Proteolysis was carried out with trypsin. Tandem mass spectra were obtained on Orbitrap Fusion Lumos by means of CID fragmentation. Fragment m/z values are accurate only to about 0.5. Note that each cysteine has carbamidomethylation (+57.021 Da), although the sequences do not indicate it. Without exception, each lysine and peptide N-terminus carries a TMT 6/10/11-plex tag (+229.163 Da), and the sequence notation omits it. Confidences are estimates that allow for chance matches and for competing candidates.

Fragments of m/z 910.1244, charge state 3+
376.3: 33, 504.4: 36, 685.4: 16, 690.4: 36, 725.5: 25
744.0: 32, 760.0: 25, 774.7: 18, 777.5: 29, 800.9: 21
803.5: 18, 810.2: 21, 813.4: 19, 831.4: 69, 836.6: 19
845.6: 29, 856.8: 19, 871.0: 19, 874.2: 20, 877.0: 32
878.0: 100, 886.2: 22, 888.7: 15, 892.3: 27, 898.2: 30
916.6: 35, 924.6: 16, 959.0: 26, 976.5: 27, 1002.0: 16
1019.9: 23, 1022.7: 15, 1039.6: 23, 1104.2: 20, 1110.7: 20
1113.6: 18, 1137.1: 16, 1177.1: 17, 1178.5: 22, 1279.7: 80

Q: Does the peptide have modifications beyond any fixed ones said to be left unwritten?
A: Yes. Reportable: oxidation on M9.

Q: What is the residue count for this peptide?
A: Number of residues: 20.

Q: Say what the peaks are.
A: 376.3 = y1, 504.4 = y2, 690.4 = y3, 777.5 = y4, 924.6 = y5, 1039.6 = y6, 1110.7 = y7, 725.5 = y10 2+, 803.5 = b6, 916.6 = b7, 1178.5 = b9, 1279.7 = b10, 810.2 = b13 2+, 845.6 = b14 2+, 976.5 = b16 2+, 1019.9 = b17 2+, 1177.1 = b19 2+, 898.2 = y13-H2O 2+, 800.9 = b13-H2O 2+, 836.6 = b14-H2O 2+, 1104.2 = b18-H2O 2+

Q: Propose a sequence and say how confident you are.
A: TQEGSAIDM[Oxidation]TPIEADFSWQK - very high

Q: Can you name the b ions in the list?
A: b6, b7, b9, b10, b13, b14, b16, b17 and b19.

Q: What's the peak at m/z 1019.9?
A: m/z 1019.9 is assigned as b17 2+, that is, the first 17 residues (TQEGSAIDMTPIEADFS), charge 2+.